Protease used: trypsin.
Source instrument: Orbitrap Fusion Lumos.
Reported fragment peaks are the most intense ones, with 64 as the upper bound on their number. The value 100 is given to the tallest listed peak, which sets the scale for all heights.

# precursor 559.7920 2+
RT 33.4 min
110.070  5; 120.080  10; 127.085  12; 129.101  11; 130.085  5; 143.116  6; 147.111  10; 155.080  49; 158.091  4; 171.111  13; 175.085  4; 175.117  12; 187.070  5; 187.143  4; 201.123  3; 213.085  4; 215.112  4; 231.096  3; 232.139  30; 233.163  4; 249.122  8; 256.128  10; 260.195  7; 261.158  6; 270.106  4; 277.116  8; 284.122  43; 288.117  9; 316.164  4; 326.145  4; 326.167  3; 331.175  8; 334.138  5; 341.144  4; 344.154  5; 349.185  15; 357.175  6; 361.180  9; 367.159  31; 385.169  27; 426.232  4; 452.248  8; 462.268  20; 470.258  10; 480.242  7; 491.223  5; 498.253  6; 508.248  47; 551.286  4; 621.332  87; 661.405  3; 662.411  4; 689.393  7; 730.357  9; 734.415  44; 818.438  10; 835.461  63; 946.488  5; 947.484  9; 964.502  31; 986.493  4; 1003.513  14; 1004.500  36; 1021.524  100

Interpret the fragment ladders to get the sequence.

Since the precursor at m/z 559.7920 has charge 2+, its neutral mass is 1117.569 Da.

Start at 19.018 (water plus a proton) and follow the y series from the C-terminus:
y1 175.117: +156.099 = R
y2 232.139: +57.022 = G
y3 361.180: +129.041 = E
y4 508.248: +147.068 = F
y5 621.332: +113.084 = L/I
y6 734.415: +113.083 = L/I
y7 835.461: +101.046 = T
y8 964.502: +129.041 = E
y9 1021.524: +57.022 = G
Between the last y ion and the whole peptide (MH+): 97.05 = P

b series, N-terminal residue first, counted from a proton (1.007):
b2 155.080: +154.073 = a gap (could be G + P, in either order)
b3 284.122: +129.042 = E
b4 385.169: +101.047 = T
b5 498.253: +113.084 = L/I

The peptide assignment is PGETIIFEGR, for which the calculated mass is 1117.577 Da. The mass differences alone cannot distinguish L from I.

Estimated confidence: 99%
Interpreted peaks:
immonium F: 120.080
a2: 127.085
b2: 155.080
y1-NH3: 158.091
y1: 175.117
internal GE: 187.070
internal ET-H2O: 213.085
y2-NH3: 215.112
internal ET: 231.096
y2: 232.139
internal IF-CO: 233.163
internal FE-CO: 249.122
a3: 256.128
internal IF: 261.158
internal GET-H2O: 270.106
internal FE: 277.116
b3: 284.122
internal GET: 288.117
internal FEG: 334.138
y3-NH3: 344.154
a4: 357.175
y3: 361.180
b4-H2O: 367.159
b4: 385.169
a5: 470.258
b5-H2O: 480.242
y4-NH3: 491.223
b5: 498.253
y4: 508.248
y5: 621.332
y6: 734.415
y7-NH3: 818.438
y7: 835.461
y8-H2O: 946.488
y8-NH3: 947.484
y8: 964.502
y9-H2O: 1003.513
y9-NH3: 1004.500
y9: 1021.524